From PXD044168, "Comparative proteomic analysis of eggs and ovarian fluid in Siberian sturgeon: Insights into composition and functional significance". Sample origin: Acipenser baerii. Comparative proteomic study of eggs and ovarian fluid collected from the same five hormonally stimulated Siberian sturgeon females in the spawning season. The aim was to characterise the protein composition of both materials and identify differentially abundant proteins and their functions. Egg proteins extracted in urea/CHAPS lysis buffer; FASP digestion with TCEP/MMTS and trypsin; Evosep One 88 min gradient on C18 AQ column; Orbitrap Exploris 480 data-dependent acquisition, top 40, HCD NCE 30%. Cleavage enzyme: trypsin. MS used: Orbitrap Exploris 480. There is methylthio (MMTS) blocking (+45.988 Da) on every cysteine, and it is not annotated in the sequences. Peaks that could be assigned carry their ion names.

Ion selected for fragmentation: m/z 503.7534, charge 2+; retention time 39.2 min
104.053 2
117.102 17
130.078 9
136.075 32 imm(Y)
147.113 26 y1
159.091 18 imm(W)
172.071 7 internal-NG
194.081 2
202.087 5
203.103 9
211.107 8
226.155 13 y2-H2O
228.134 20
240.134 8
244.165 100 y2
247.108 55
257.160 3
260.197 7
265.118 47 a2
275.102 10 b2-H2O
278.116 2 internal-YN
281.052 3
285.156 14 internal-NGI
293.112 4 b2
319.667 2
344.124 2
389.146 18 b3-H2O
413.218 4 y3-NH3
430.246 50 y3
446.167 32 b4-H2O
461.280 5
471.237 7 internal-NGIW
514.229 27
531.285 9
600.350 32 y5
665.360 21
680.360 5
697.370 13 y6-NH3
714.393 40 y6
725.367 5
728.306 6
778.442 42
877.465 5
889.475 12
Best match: EYNGIWPK (0.99)
Chemical formula: C48H67N11O13; Theoretical neutral mass: 1005.4920 Da; Explained intensity: 62%; Bond coverage: 5 of 7; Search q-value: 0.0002; Precursor neutral mass: 1005.492 Da; Residues the ladder does not order: E1-Y2, G4-I5